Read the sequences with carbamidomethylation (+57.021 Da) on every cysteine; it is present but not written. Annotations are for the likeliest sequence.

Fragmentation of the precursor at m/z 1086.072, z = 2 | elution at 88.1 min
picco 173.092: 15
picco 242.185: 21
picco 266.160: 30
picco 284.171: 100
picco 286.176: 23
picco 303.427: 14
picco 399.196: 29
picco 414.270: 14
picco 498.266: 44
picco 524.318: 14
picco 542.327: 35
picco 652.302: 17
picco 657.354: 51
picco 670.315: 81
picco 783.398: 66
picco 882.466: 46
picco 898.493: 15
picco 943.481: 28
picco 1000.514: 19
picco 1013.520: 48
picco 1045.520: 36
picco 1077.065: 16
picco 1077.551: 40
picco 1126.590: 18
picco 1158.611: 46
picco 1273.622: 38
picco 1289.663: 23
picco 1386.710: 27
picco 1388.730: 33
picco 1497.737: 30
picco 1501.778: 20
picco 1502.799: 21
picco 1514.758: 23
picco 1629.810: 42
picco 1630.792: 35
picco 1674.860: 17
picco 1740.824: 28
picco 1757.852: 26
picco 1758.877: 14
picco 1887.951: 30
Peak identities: 284.171 is y_2 +HK, 399.196 is y_3 +D, 498.266 is y_4 +V, 670.315 is y_6 +GD, 783.398 is y_7 +I, 882.466 is y_8 +V, 1045.520 is y_9 +Y, 1158.611 is y_10 +L, 1273.622 is y_11 +D, 1386.710 is y_12 +L, 1514.758 is y_13 +Q, 1629.810 is y_14 +D, 1757.852 is y_15 +Q, 943.481 is y_16^2 +K, 173.092 is b_2 +TA, 286.176 is b_3 +L, 414.270 is b_4 +K, 542.327 is b_5 +Q, 657.354 is b_6 +D, 898.493 is b_8 +QL, 1013.520 is b_9 +D, 1126.590 is b_10 +L, 1289.663 is b_11 +Y, 1388.730 is b_12 +V, 1887.951 is b_17, 266.160 is y_2-H2O, 652.302 is y_6-H2O, 1497.737 is y_13-NH3, 1740.824 is y_15-NH3, 524.318 is b_5-H2O, 1077.065 is prec-H2O^2, 1077.551 is prec-NH3^2, 242.185 is int(LK)
Peptide matches:
1. TALKQDQLDLYVIGDVDHK (confidence 99%)
Modified residues: none
Molecular formula: C96H155N25O32
Bond coverage: 15 of 18
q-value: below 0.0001
Taxon: Bacillus atrophaeus
Measured neutral mass: 2170.129 Da

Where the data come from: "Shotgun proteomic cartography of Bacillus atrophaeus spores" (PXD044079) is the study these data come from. Derived from Bacillus atrophaeus ATCC 9372. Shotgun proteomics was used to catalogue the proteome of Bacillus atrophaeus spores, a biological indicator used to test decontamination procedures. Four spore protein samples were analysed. Protease used: trypsin. Data were collected on Q Exactive HF.